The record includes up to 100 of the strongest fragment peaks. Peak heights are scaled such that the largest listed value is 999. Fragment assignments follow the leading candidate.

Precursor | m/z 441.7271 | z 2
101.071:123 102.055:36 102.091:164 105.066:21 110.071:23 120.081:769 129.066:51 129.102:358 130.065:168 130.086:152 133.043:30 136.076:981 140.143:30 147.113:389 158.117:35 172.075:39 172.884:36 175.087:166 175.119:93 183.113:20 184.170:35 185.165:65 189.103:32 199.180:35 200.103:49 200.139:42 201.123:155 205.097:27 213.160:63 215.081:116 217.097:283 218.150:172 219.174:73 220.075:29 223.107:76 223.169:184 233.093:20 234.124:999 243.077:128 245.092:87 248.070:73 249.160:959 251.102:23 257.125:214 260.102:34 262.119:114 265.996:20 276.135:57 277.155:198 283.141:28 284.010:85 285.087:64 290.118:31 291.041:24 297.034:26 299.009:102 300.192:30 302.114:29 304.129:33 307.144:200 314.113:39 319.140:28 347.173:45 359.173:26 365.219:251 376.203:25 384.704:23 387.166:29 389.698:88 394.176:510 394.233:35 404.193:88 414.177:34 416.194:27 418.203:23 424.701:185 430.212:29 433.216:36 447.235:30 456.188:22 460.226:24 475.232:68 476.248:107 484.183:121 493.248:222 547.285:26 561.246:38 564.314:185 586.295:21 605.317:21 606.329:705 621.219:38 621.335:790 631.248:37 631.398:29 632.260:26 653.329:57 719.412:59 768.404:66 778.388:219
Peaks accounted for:
* 147.113 = y1
* 218.150 = y2
* 365.219 = y3
* 564.314 = y5
* 621.335 = y6
* 768.404 = y7
* 384.704 = y7^2
* 262.119 = b2
* 319.140 = b3
* 129.102 = y1-H2O
* 130.086 = y1-NH3
* 200.139 = y2-H2O
* 201.123 = y2-NH3
* 476.248 = y4-NH3
* 547.285 = y5-NH3
* 245.092 = b2-NH3
* 302.114 = b3-NH3
* 234.124 = a2
* 433.216 = p-NH3^2
* 257.125 = internal GAQ
* 276.135 = internal FGA
* 347.173 = internal AQF
* 404.193 = internal FGAQ
* 101.071 = imm. Q
* 120.081 = imm. F
Call: NFGAQFAK
Assignment confidence: 99%
Other contenders: nothing close
Chemical formula: C41H59N11O11
Cleavages seen: 6 of 7
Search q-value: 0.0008
Order not shown by the fragments: A4-Q5

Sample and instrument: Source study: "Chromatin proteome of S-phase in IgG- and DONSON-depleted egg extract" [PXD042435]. The sample under study is from Xenopus laevis. Proteolytic enzyme: trypsin. Instrument for these spectra: Orbitrap Fusion Lumos.